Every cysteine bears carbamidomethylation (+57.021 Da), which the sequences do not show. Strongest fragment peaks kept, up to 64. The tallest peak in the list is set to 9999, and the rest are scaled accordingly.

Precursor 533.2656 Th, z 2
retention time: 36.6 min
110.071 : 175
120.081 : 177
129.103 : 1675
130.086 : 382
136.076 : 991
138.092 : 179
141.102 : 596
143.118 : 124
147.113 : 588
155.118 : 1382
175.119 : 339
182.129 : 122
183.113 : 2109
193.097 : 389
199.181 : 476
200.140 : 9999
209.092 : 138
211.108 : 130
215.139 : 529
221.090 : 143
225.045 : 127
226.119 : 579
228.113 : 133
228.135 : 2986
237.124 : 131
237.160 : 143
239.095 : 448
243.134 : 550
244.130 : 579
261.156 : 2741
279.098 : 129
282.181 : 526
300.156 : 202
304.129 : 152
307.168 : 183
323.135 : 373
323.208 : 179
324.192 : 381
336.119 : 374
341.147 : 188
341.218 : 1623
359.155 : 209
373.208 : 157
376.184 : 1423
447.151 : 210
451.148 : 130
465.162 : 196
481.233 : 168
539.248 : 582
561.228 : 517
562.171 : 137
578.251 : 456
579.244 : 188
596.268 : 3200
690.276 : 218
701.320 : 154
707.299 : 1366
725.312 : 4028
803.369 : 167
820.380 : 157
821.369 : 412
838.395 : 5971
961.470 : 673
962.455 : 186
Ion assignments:
- y1, 147.113
- y2, 261.156
- y3, 376.184
- y4, 539.248
- y5, 596.268
- y6, 725.312
- y7, 838.395
- b2, 228.135
- b3, 341.218
- y1-H2O, 129.103
- y1-NH3, 130.086
- y2-NH3, 244.130
- y3-NH3, 359.155
- y5-NH3, 579.244
- y6-H2O, 707.299
- y7-H2O, 820.380
- y7-NH3, 821.369
- b2-NH3, 211.108
- b3-H2O, 323.208
- b3-NH3, 324.192
- a2, 200.140
- GY-CO internal, 193.097
- LE-CO internal, 215.139
- GY internal, 221.090
- LE internal, 243.134
- YD internal, 279.098
- LEG internal, 300.156
- GYD internal, 336.119
- EGYD internal, 465.162
- imm(Y), 136.076
Leading candidate: NLLEGYDNK
ID confidence: 99%
Modifications: none | Backbone bonds with an ion: 7 of 8 | From protein: Gamma-aminobutyric acid receptor subunit gamma-2 (GABRG2, P18507) | Order taken from the database: N1-L2

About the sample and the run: Source species: Homo sapiens. MS2 fragmentation method: HCD.